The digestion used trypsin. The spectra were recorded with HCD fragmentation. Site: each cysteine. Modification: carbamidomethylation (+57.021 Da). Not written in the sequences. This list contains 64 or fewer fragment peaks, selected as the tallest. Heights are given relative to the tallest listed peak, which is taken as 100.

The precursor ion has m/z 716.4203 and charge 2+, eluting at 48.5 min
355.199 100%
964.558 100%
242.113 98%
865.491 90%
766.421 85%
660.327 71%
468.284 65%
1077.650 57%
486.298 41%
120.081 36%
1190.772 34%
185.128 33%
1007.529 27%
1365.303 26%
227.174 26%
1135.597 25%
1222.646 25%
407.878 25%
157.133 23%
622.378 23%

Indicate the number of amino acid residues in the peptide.
Residues: 14.

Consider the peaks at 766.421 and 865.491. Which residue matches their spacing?
The step is 99.070; valine (V) has residue mass 99.068 and matches it.

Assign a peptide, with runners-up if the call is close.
{"[+42.0106]-AQLLVVGSPGPVPR": 0.99}

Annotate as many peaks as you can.
LL internal 227.17
b2+ 242.11
b3+ 355.20
b4+ 468.28
y6+ 622.38
y8+ 766.42
y9+ 865.49
b10+ 964.56
y11+ 1077.65